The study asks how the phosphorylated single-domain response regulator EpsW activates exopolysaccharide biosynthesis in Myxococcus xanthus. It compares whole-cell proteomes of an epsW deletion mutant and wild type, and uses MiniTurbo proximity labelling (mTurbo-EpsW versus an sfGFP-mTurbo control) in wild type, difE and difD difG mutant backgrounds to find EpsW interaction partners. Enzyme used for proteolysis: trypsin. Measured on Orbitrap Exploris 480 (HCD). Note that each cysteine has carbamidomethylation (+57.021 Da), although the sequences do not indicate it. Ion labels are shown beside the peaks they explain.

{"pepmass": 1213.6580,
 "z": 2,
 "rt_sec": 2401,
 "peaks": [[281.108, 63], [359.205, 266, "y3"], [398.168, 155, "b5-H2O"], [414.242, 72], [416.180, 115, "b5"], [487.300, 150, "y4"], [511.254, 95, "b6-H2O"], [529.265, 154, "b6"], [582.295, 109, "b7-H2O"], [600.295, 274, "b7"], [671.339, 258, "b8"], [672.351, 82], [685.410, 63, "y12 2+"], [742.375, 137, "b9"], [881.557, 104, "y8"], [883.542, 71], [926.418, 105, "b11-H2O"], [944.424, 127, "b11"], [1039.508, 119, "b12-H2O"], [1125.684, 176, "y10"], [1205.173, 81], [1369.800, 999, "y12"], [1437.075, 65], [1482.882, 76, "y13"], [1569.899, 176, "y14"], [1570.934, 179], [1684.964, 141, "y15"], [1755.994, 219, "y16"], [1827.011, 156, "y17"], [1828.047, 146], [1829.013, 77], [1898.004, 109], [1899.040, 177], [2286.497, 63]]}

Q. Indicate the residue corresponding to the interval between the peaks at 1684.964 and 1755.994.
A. The gap is 71.030, which matches alanine (A), residue mass 71.037.

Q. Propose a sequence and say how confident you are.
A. DAASALAAADSLPFPFPVVVKPSR (prob. 99%)